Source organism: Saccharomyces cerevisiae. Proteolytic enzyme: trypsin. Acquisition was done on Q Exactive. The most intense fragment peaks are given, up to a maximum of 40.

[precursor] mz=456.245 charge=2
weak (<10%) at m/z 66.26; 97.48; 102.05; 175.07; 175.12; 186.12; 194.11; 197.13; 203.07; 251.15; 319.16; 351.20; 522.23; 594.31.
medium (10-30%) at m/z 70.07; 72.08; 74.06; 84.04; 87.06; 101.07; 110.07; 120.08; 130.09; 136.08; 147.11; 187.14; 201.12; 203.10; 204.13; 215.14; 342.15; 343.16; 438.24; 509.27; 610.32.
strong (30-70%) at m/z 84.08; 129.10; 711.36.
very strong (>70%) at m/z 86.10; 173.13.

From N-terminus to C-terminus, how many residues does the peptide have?
Residues: 9.

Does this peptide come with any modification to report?
Modifications to report: none.

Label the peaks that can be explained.
y1 +K 147.11
y2 +G 204.13
y3 +F 351.20
y4 +S 438.24
y5 +A 509.27
y6 +T 610.32
y7 +T 711.36
b2 +SL 201.12
y1-H2O 129.10
y1-NH3 130.09
y2-H2O 186.12
a2 173.13
internal LT-CO 187.14
internal LT-H2O 197.13
internal TT 203.10
internal LT 215.14
immonium T 74.06
immonium K-NH3 84.08
immonium L/I 86.10
immonium F 120.08

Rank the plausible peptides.
SLTTASFGK
Estimated confidence: 99%